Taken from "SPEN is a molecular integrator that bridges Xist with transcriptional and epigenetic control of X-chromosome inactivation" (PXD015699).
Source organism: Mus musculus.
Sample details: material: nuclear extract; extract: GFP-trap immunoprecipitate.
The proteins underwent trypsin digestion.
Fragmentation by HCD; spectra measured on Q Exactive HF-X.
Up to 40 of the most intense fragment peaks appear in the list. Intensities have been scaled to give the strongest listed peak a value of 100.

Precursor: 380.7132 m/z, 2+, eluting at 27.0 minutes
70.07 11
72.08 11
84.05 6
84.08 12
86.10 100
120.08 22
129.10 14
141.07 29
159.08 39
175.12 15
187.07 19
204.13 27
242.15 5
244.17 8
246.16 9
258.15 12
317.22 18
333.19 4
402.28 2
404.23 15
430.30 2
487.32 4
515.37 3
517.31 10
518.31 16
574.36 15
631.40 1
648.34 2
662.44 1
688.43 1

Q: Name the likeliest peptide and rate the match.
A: GESGILGK, probability 0.99

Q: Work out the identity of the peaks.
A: 86.10: imm(L/I); 159.08: a2; 204.13: y2; 187.07: b2; 317.22: y3; 574.36: y6; 129.10: y1-H2O; 84.08: imm(K-NH3); 258.15: int(SGI); 244.17: y5^2; 84.05: imm(E-H2O); 487.32: y5; 430.30: y4

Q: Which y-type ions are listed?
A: y2, y3, y4, y5 and y6.

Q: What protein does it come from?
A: U4/U6 small nuclear ribonucleoprotein Prp4 (Prpf4, Q9DAW6), residues 45 to 52.

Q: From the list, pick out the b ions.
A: b2.

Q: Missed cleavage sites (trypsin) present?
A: None were missed.